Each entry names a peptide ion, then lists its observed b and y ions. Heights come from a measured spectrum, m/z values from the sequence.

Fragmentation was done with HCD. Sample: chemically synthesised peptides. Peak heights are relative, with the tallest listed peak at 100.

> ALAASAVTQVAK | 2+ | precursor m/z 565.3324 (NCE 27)
147.113	18	y(1)
185.128	93	b(2)
218.150	10	y(2)
256.166	80	b(3)
317.218	7	y(3)
327.203	23	b(4)
402.235	7	y(8) 2+
414.235	10	b(5)
437.753	3	y(9) 2+
445.277	7	y(4)
473.272	5	y(10) 2+
485.272	7	b(6)
546.325	27	y(5)
645.393	40	y(6)
716.430	37	y(7)
803.462	96	y(8)
874.499	64	y(9)
945.536	100	y(10)

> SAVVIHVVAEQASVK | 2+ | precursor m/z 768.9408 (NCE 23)
147.113	19	y(1)
159.076	4	b(2)
246.181	10	y(2)
258.145	47	b(3)
333.213	10	y(3)
357.213	81	b(4)
404.250	9	y(4)
470.297	41	b(5)
532.309	12	y(5)
534.296	57	y(10) 2+
567.319	7	b(11) 2+
590.838	51	y(11) 2+
602.838	8	b(12) 2+
607.356	49	b(6)
640.372	55	y(12) 2+
646.354	5	b(13) 2+
661.352	16	y(6)
689.906	30	y(13) 2+
695.888	3	b(14) 2+
706.425	73	b(7)
732.389	33	y(7)
805.493	30	b(8)
831.457	79	y(8)
876.530	12	b(9)
930.525	62	y(9)
1005.573	12	b(10)
1067.584	100	y(10)
1133.631	3	b(11)
1180.668	37	y(11)
1204.668	7	b(12)
1279.737	8	y(12)
1291.700	4	b(13)

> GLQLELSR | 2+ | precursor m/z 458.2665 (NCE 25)
171.113	46	b(2)
175.119	7	y(1)
252.642	2	y(4) 2+
262.151	28	y(2)
299.171	48	b(3)
309.184	1	y(5) 2+
373.214	34	y(6) 2+
375.235	35	y(3)
412.255	6	b(4)
429.756	3	y(7) 2+
504.278	64	y(4)
541.298	3	b(5)
617.362	100	y(5)
654.382	1	b(6)
741.414	1	b(7)
745.420	53	y(6)

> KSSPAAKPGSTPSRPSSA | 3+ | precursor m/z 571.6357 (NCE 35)
177.087	3	y(2)
216.134	26	b(2)
259.140	1	y(5) 2+
303.166	20	b(3)
351.182	30	y(7) 2+
361.172	8	y(4)
384.224	5	b(8) 2+
400.219	1	b(4)
401.706	4	y(8) 2+
412.735	4	b(9) 2+
456.251	7	b(10) 2+
471.256	19	b(5)
506.775	12	b(11) 2+
517.273	3	y(5)
522.259	84	y(11) 2+
542.293	28	b(6)
586.307	23	y(12) 2+
598.817	1	b(13) 2+
604.305	8	y(6)
621.826	9	y(13) 2+
657.344	10	y(14) 2+
670.388	32	b(7)
676.868	3	b(14) 2+
701.358	87	y(7)
705.870	95	y(15) 2+
749.386	64	y(16) 2+
768.910	2	b(16) 2+
792.902	100	y(17) 2+
802.405	14	y(8)
889.437	10	y(9)
946.459	16	y(10)
1012.542	2	b(11)
1043.512	99	y(11)
1171.607	4	y(12)
1242.644	2	y(13)

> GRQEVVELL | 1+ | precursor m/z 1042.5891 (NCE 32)
214.130	24	b(2)
245.186	6	y(2)
342.188	7	b(3)
471.231	36	b(4)
570.299	22	b(5)
669.368	18	b(6)
798.410	100	b(7)
911.495	35	b(8)

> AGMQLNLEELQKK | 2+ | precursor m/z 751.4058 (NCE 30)
129.066	1	b(2)
147.113	20	y(1)
260.106	45	b(3)
275.208	20	y(2)
388.165	37	b(4)
403.266	12	y(3)
501.249	16	b(5)
516.350	19	y(4)
557.827	5	y(9) 2+
615.292	8	b(6)
621.856	22	y(10) 2+
645.393	22	y(5)
678.353	2	b(12) 2+
687.376	25	y(11) 2+
715.887	18	y(12) 2+
728.376	10	b(7)
774.436	45	y(6)
857.419	2	b(8)
887.520	35	y(7)
986.461	6	b(9)
1001.563	100	y(8)
1099.545	5	b(10)
1114.647	71	y(9)
1242.705	17	y(10)
1355.699	2	b(12)

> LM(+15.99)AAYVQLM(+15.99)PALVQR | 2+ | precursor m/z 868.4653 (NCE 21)
175.119	14	y(1)
261.127	18	b(2)
303.178	27	y(2)
332.164	25	b(3)
402.246	43	y(3)
403.201	28	b(4)
515.330	10	y(4)
566.264	25	b(5)
586.367	3	y(5)
665.333	29	b(6)
683.420	100	y(6)
793.391	13	b(7)
830.455	28	y(7)
906.475	12	b(8)
943.539	16	y(8)
1053.511	13	b(9)
1071.598	29	y(9)
1170.666	16	y(10)
1333.730	9	y(11)